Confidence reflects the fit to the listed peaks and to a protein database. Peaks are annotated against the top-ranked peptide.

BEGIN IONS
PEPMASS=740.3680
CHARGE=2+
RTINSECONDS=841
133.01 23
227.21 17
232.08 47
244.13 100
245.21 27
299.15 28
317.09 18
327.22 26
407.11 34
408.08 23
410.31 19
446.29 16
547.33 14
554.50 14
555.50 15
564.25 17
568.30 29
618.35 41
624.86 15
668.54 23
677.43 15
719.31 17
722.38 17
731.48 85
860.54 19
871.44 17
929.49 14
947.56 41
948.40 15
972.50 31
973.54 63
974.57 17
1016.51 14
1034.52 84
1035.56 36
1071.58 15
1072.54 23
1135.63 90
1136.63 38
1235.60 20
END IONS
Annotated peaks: [(547.33, "y4"), (618.35, "y5 +A"), (860.54, "y7 +EL"), (947.56, "y8 +S"), (1034.52, "y9 +S"), (1135.63, "y10 +T"), (568.30, "y10²⁺"), (624.86, "y11²⁺ +L"), (668.54, "y12²⁺ +S"), (232.08, "b3 +SGS"), (446.29, "b5 +LT"), (929.49, "y8-H2O"), (1016.51, "y9-H2O"), (327.22, "b4-H2O"), (948.40, "y8+i"), (1035.56, "y9+i"), (1136.63, "y10+i")]
Likeliest peptide: SGSLTSSELAERDK
Estimated probability: 0.99
Molecular formula: C59H102N18O26 | Explained intensity: 46% | Protein: UPF0291 protein Ccel_0587 (Ccel_0587, B8I744) | Location: 18-31 | Observed mass: 1478.721 Da

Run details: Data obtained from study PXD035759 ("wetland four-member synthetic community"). Recorded for this sample: organism: Ruminiclostridium cellulolyticum + Desulfovibrio vulgaris + Methanospirillum hungatei + Methanosaeta concilii; strain: H10 + Hildenborough + JF-1 + GP6; material: cells (quad-culture cell pellet); medium: modified VM medium with 10 g/L cellulose. Peptides were produced with trypsin as the protease. Instrument and fragmentation method: LTQ Orbitrap Elite, HCD. MS2 resolution: low (0.5 m/z tolerance).